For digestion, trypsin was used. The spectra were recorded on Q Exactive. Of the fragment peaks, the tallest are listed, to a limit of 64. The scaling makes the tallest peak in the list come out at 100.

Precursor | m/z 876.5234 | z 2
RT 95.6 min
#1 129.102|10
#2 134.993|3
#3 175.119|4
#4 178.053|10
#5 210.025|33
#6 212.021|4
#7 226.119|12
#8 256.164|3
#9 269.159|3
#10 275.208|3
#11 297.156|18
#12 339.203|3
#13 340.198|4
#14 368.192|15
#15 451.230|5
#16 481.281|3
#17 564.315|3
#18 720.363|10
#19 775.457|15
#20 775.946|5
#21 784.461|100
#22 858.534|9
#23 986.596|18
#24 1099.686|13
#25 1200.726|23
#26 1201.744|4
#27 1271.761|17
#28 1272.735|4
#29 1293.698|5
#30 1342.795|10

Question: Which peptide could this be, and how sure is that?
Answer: LAPGAAATIQANLATLKK (high)

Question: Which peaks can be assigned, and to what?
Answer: y2 +KK 275.208, y8 858.534, y9 +Q 986.596, y10 +I 1099.686, y11 +T 1200.726, y12 +A 1271.761, y13 +A 1342.795, y16²⁺ +PGA 784.461, b4 339.203, b6 +AA 481.281, y1-H2O 129.102, y16-H2O²⁺ 775.457, y16-NH3²⁺ 775.946, int. APG 226.119, int. APGA 297.156, int. PGAAA 368.192

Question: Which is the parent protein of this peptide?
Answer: Metal ABC transporter substrate-binding protein (PA2410, Q9I171), residues 167 to 184.

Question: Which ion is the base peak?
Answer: m/z: 784.461 | Ion: y16²⁺ | Description: the last 16 residues (PGAAATIQANLATLKK), charge 2+

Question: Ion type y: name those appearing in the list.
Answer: y2, y8, y9, y10, y11, y12, y13 and y16.